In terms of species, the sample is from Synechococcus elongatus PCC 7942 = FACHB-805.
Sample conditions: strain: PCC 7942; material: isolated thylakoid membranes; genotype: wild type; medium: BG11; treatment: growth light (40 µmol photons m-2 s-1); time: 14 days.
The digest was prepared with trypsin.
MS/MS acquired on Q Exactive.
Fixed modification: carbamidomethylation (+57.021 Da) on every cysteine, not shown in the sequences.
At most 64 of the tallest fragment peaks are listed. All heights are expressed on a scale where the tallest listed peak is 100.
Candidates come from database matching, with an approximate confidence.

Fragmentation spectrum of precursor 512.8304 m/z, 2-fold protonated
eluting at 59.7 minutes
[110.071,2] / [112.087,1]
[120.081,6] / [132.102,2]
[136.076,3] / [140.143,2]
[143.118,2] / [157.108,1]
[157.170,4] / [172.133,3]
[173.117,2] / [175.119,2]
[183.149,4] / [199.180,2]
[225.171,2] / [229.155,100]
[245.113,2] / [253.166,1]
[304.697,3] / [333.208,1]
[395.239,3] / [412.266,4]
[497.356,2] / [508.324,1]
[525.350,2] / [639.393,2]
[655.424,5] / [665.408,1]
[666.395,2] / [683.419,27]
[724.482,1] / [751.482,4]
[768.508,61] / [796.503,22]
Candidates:
- RLAAITGLPL (confidence 0.99)
Mass error: +2.1 ppm
Intensity explained: 85%
Bond coverage: 5 of 9
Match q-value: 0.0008
From protein: Adenylate kinase (Synpcc7942_1634, Q31MQ5)
Precursor neutral mass: 1023.646 Da
Order not shown by the fragments: R1-A4, T6-G7
Peaks accounted for:
- imm(R-17), 112.087
- y1, 132.102
- y2, 229.155
- b2-17, 253.166
- b6-18(2+), 304.697
- b7-18(2+), 333.208
- b4-17, 395.239
- b4, 412.266
- a5, 497.356
- b5-17, 508.324
- b5, 525.350
- a7, 655.424
- b7-18, 665.408
- b7-17, 666.395
- b7, 683.419
- a8, 768.508
- b8, 796.503